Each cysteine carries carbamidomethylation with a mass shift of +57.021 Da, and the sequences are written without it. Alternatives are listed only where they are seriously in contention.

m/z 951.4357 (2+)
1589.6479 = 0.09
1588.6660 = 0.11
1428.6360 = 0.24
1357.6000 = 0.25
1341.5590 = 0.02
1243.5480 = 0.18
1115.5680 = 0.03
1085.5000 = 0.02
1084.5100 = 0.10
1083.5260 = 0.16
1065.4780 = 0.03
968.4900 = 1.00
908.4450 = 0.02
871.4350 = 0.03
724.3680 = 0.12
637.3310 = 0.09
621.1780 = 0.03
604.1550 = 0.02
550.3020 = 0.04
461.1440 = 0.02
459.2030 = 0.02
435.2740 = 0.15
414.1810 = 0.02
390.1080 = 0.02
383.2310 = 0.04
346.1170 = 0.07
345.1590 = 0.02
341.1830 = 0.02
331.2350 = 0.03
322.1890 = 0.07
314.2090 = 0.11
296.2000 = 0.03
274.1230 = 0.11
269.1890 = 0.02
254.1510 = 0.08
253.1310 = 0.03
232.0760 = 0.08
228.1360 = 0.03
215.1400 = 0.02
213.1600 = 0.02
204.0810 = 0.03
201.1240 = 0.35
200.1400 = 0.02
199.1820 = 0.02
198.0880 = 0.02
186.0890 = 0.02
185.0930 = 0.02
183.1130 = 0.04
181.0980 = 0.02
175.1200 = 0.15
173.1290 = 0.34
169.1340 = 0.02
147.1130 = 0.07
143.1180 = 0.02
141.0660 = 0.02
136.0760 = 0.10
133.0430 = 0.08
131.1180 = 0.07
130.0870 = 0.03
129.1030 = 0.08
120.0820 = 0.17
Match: SILCANCDPFSSDLFR
Confidence in the match: secure
Molecular formula: C81H124N22O27S2 | Error: +6.3 ppm | Matched intensity: 77% | Cleavages seen: 14 of 15 | Precursor neutral mass: 1900.857 Da | Stretches of unproven order: S1-I2
Marked peaks: 175.1200 y1 | 322.1890 y2 | 435.2740 y3 | 550.3020 y4 | 637.3310 y5 | 724.3680 y6 | 871.4350 y7 | 968.4900 y8 | 1083.5260 y9 | 1243.5480 y10 | 1357.6000 y11 | 1428.6360 y12 | 1588.6660 y13 | 201.1240 b2 | 314.2090 b3 | 183.1130 b2-H2O | 296.2000 b3-H2O | 173.1290 a2 | 186.0890 internal AN | 204.0810 internal CA-CO | 232.0760 internal CA | 274.1230 internal LC | 345.1590 internal LCA | 346.1170 internal CAN | 390.1080 internal NCD | 459.2030 internal LCAN | 461.1440 internal ANCD | 120.0820 imm F | 133.0430 imm C(cam)

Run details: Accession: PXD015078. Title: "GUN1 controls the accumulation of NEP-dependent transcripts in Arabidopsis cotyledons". Material from Arabidopsis thaliana was analysed. Experimental condition: strain: Col-0; genotype: wild type; material: seedlings (cotyledons); treatment: lincomycin; time: 6 days after sowing; extract: soluble protein fraction. Digested with trypsin. MS used: Q Exactive.